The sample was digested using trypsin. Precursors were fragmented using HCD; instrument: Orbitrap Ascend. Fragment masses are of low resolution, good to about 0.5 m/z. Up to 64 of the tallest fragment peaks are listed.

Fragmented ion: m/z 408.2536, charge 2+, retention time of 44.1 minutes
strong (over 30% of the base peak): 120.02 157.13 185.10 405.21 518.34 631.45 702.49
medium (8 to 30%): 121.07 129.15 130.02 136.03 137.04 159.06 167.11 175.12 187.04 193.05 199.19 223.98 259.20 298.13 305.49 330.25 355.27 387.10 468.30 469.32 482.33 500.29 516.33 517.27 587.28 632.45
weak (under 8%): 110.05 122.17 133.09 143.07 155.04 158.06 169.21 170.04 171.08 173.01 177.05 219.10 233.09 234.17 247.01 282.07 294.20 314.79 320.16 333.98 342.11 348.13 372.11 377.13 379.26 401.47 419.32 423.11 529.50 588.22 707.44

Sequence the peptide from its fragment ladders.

Precursor record: m/z 408.2536 | charge 2+ | neutral mass 814.493 Da.

Start at 19.018 (water plus a proton) and follow the y series from the C-terminus:
y? 185.10: +166.08 = a stretch that the mass alone does not identify
y? 348.13: +163.03 = Y
y? 405.21: +57.08 = G
y? 518.34: +113.13 = L/I
y? 631.45: +113.11 = L/I
y? 702.49: +71.04 = A
How far from the last y ion to MH+? 113.01 = L/I

b ladder, starting at 1.007 for a proton, read from the N-terminus:
b? 298.13: +297.12 = tentatively C(+57.02) + H, order unknown
b? 468.30: +170.17 = tentatively A + V, or G + L/I, order unknown
Last b ion to whole peptide (MH+, less water): 329.19 = a stretch that the mass alone does not identify

Partial sequence: LALLGY[166.08]. Each L may be isoleucine.

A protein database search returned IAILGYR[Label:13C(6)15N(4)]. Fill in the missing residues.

R[Label:13C(6)15N(4)] weighs 166.109, for the gap of 166.08.
The peptide's calculated mass is 814.494 Da.

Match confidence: 99%
Annotation:
  136.03 immonium Y
  157.13 a2
  167.11 b2-H2O or y1-H2O
  185.10 y1
  298.13 b3
  330.25 y2-H2O
  348.13 y2
  405.21 y3
  468.30 b5
  518.34 y4
  631.45 y5
  632.45 y5 M+1
  702.49 y6